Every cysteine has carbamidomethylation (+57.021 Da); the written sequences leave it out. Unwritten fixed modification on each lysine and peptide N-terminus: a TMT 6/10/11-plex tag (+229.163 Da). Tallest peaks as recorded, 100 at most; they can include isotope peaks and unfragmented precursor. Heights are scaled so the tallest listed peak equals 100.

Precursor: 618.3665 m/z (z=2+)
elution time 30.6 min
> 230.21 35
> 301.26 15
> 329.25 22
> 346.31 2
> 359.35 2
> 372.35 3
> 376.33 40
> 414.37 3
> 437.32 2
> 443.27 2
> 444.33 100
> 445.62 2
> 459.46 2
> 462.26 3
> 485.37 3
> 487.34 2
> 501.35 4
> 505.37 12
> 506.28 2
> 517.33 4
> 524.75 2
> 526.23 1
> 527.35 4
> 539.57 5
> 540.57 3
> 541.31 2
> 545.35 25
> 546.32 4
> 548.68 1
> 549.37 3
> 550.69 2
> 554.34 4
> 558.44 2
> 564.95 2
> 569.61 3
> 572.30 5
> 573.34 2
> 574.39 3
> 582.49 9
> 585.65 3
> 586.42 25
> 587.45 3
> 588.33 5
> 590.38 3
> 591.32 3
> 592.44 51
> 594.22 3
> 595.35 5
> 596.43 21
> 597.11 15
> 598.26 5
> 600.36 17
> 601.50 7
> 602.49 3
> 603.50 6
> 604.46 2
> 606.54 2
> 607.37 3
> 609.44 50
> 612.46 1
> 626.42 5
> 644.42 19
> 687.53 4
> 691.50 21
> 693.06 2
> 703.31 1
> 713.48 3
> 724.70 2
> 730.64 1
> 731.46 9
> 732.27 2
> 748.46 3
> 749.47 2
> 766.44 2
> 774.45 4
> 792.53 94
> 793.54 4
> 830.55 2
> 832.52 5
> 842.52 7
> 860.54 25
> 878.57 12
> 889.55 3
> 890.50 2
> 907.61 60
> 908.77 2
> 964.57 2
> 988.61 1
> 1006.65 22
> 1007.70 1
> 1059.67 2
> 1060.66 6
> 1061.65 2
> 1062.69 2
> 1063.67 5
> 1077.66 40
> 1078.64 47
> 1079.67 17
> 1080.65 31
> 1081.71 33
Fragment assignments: y1 +K 376.33; y2 +E 505.37; y3 +S 592.44; y4 +V 691.50; y4++ 346.31; y5 +T 792.53; y6 +D 907.61; b1 +V 329.25; b2 +D 444.33; b3 +T 545.35; b4 +V 644.42; b5 +S 731.46; b6 +E 860.54; y1-NH3 359.35; y3-H2O 574.39; y5-H2O 774.45; y6-H2O 889.55; b3-H2O 527.35; b4-H2O 626.42; b5-H2O 713.48; b6-H2O 842.52; a1 301.26; a3 517.33; a6 832.52; parent-H2O++ 609.44; y2 13C 506.28; b3 13C 546.32; b5 13C 732.27; y5 13C 793.54; y6 13C 908.77
Candidate peptides:
1) VDTVSEK | firm, 99%
PTMs: only the fixed ones; Molecular formula: C48[13C]8H96N10[15N]2O18; Calculated mass: 1234.7175 Da; Precursor error: +0.8 ppm; Explained intensity: 55%; Backbone bonds with an ion: 6 of 6; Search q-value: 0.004; Protein match: Histone-lysine N-methyltransferase NSD3 (NSD3, Q9BZ95); Protein positions: 231-237; Order not fixed by the main ion series: none

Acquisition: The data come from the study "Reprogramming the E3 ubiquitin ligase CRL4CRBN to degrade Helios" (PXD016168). Sample organism: Homo sapiens. Sample details: run type: fraction series; strain: Jurkat; material: cells; health: T-cell acute lymphoblastic leukemia cell line; time: 4 hours; tmt channels: vehicle (DMSO) x3, ALV1 1 µM, ALV2 1 µM; fraction: 15. Digestion: trypsin. MS/MS on Orbitrap Fusion Lumos, fragmentation by CID. The fragment scans are low resolution (about ±0.5 m/z).